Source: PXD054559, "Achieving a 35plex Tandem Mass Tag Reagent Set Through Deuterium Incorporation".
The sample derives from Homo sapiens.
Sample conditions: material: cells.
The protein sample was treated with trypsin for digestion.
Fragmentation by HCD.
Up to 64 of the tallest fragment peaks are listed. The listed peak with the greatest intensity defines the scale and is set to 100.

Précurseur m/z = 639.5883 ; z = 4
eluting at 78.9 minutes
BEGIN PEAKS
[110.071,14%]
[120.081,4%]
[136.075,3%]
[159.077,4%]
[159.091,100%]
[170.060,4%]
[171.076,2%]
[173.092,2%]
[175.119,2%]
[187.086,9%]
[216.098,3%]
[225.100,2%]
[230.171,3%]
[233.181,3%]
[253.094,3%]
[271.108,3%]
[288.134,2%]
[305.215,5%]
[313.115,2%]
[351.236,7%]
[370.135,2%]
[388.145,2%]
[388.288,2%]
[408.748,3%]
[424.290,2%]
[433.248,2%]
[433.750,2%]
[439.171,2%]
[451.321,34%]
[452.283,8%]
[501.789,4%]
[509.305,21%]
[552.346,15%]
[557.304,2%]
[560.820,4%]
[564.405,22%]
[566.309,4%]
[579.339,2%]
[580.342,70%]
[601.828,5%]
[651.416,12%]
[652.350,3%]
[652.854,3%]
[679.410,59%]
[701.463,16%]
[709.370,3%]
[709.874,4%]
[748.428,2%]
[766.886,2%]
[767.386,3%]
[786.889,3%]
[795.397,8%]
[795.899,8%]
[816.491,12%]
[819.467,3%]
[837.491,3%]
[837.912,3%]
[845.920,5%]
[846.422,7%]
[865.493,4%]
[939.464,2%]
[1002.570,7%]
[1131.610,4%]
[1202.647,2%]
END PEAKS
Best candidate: (tmtpro)-FGAVWTGDNTAEWDHLK(tmtpro), probability 99%
Explained intensity: 90%
Source protein: Neutral alpha-glucosidase AB (GANAB, Q14697)
Measured neutral mass: 2554.324 Da
Order taken from the database: none
Explained peaks: 159.091 [immonium W] | 580.342 [b3] | 679.410 [b4] | 451.321 [y1] | 564.405 [y2] | 509.305 [b2] | 701.463 [y3] | 552.346 [a3] | 110.071 [immonium H] | 651.416 [a4] | 816.491 [y4] | 795.899 [y11^2 iso1] | 452.283 [b1] | 795.397 [y11^2] | 1002.570 [y5] | 846.422 [y12^2 iso1] | 351.236 [y3^2] | 305.215 [intact tag] | 845.920 [y12^2] | 601.828 [y7^2] | 159.077 [int. TG] | 709.874 [y9^2 iso1] | 120.081 [immonium F] | 501.789 [y5^2] | 865.493 [b5] | 1131.610 [y6] | 566.309 [y6^2] | 837.491 [a5] | 216.098 [int. NT] | 652.854 [y8^2 iso1] | 253.094 [int. DH] | 786.889 [y11-NH3^2] | 709.370 [y9^2] | 408.748 [y4^2] | 652.350 [y8^2] | 767.386 [y10^2 iso1] | 424.290 [a1] | 557.304 [y6-H2O^2] | 388.145 [int. TGDN] | 1202.647 [y7] | 439.171 [int. WDH] | 766.886 [y10^2] | 225.100 [int. DH-CO] | 288.134 [int. WT] | 173.092 [int. TA]